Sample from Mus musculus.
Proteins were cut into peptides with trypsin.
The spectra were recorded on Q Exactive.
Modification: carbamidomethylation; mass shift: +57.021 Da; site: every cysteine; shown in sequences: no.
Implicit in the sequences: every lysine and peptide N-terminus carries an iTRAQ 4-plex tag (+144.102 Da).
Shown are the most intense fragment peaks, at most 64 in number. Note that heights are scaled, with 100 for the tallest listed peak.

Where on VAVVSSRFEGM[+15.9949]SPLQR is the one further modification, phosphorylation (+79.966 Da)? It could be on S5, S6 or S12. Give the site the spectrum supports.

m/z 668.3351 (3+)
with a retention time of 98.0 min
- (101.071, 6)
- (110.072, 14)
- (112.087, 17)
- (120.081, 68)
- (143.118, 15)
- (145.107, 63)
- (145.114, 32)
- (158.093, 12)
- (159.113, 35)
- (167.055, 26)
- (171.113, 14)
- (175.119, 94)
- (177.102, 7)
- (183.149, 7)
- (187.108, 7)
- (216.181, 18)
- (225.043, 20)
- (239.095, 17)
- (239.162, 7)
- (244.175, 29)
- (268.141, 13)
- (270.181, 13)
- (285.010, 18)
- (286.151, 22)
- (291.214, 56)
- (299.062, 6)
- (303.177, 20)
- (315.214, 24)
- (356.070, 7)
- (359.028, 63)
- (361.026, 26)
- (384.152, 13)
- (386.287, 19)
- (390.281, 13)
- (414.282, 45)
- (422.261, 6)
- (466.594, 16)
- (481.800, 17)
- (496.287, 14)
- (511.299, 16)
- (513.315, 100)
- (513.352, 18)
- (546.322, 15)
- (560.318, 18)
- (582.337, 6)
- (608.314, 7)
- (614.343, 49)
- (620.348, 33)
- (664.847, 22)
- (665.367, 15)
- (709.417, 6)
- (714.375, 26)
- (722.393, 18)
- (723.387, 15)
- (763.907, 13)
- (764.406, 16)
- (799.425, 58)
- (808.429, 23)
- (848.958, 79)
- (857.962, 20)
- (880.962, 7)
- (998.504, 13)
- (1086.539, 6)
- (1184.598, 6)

On the basis of b7 2+ at 422.261 and b9 2+ at 560.318, the site that fits is S12, not S6. Agreement with b7 2+ at 422.261 and b9 2+ at 560.318 is found for S12 but not for S5. The modification resides on S12; written in full, VAVVSSRFEGM[+15.9949]S[+79.9663]PLQR.

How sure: 99%
Marked peaks: 175.119 is y1, 303.177 is y2, 513.315 is y4, 244.175 is b1, 315.214 is b2, 414.282 is b3, 513.352 is b4, 422.261 is b7 2+, 560.318 is b9 2+, 158.093 is y1-NH3, 286.151 is y2-NH3, 496.287 is y4-NH3, 582.337 is y5-H3PO4, 216.181 is a1, 386.287 is a3, 270.181 is internal-AVV, 101.071 is immonium Q, 112.087 is immonium R-NH3, 120.081 is immonium F